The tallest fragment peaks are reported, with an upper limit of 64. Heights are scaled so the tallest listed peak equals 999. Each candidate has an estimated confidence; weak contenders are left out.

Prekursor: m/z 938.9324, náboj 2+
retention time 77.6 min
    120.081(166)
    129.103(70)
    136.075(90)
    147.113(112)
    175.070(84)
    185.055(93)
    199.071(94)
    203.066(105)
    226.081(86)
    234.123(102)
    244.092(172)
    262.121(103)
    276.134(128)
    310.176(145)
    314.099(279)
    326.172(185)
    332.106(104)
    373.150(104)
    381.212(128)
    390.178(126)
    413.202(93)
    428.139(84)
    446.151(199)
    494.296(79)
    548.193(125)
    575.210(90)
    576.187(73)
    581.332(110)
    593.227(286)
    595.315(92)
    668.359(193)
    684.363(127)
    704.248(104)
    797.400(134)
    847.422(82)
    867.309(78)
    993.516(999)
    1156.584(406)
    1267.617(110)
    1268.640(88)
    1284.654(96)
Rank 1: DSENFQYPVESSLAYK
Confidence in the match: 99%
Competing matches: n/a
PTMs: none
Elemental formula: C84H121N19O30
Calculated monoisotopic mass: 1875.8527 Da
Bond coverage: 13 of 15
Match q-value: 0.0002
Protein: NAD(P)H dehydrogenase [quinone] 1 (Nqo1, P05982)
Protein positions: 62-77
Species: Rattus norvegicus
Measured neutral mass: 1875.850 Da
Ions assigned: immonium F = 120.08, y1-H2O = 129.10, immonium Y = 136.08, y1 = 147.11, a2 = 175.07, b2-H2O = 185.06, b2 = 203.07, internal EN-H2O = 226.08, internal EN = 244.09, internal FQ = 276.13, y2 = 310.18, b3-H2O = 314.10, internal PVE = 326.17, b3 = 332.11, y3 = 381.21, internal NFQ = 390.18, internal PVES = 413.20, b4-H2O = 428.14, b4 = 446.15, y4 = 494.30, b5-H2O = 575.21, b5-NH3 = 576.19, y5 = 581.33, b5 = 593.23, y6 = 668.36, b6-NH3 = 704.25, y7 = 797.40, b7-NH3 = 867.31, y9 = 993.52, y10 = 1156.58, y11-NH3 = 1267.62, y11 = 1284.65

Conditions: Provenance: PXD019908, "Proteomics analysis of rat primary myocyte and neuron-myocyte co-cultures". The origin of the sample is Rattus norvegicus. The sample: material: neonatal cardiomyocyte and sympathetic neuron co-culture cells; treatment: co-culture with sympathetic stellate neurons. Digestion protease: trypsin. Note that the instrument was Q Exactive.